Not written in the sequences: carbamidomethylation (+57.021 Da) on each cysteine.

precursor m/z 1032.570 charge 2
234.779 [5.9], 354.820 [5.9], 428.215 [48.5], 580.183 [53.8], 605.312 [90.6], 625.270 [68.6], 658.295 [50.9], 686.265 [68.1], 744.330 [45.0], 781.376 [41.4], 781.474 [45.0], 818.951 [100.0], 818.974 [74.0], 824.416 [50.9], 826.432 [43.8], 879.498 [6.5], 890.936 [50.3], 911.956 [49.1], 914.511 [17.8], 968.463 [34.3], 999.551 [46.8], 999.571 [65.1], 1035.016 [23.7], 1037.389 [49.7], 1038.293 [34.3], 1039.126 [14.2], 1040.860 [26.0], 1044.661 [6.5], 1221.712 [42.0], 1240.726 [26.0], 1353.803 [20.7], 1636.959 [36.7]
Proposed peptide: AAGVEPDAILKPELLSAIEK (tentative)
Neutral mass: 2063.125 Da
Fragment annotation: 999.571 = y9 | 1636.959 = y15 | 818.974 = y15^2 | 428.215 = b5 | 824.416 = b9

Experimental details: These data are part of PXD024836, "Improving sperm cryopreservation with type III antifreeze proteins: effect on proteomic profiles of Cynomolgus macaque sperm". The sample: organism: Macaca fascicularis; material: sperm. Digestion was done with trypsin. Mass spectrometer: timsTOF Pro.